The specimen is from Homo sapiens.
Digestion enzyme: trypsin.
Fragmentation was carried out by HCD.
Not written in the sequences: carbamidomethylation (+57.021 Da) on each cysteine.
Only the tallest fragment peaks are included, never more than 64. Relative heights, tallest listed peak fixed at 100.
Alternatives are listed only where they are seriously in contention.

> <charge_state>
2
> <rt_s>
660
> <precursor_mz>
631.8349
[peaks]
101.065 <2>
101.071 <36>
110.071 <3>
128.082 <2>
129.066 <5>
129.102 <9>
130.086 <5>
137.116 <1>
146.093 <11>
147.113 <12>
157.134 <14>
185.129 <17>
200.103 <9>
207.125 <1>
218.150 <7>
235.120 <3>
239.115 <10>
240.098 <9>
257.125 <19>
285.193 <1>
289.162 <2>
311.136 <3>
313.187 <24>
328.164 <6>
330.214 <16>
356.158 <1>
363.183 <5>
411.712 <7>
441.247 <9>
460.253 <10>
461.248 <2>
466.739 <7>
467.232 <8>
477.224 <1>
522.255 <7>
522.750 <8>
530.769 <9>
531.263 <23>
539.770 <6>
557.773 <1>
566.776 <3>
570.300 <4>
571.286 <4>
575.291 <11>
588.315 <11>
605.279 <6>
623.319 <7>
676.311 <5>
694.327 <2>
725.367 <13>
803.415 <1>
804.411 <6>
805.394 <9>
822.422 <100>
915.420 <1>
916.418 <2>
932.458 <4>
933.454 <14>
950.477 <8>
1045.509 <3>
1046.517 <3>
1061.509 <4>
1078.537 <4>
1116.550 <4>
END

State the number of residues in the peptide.
11 residues in total.

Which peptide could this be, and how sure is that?
LAQQPHQNQAK, 99%

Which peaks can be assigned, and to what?
Q immonium = 101.071, H immonium = 110.071, y1-H2O = 129.102, y1-NH3 = 130.086, y1 = 147.113, a2 = 157.134, b2 = 185.129, AQ internal = 200.103, PH-CO internal = 207.125, y2 = 218.150, PH internal = 235.120, QQ internal = 257.125, a3 = 285.193, b3 = 313.187, y6++ = 363.183, y7++ = 411.712, b4 = 441.247, y4 = 460.253, y8-NH3++ = 467.232, y9-NH3++ = 531.263, y9++ = 539.770, y10-NH3++ = 566.776, y5-NH3 = 571.286, y10++ = 575.291, y5 = 588.315, PHQNQ internal = 605.279, prec-NH3++ = 623.319, PHQNQA internal = 676.311, y6 = 725.367, b7 = 803.415, y7-NH3 = 805.394, y7 = 822.422, y8-NH3 = 933.454, y8 = 950.477, b9 = 1045.509, b9 13C = 1046.517, y9-NH3 = 1061.509, y9 = 1078.537, b10 = 1116.550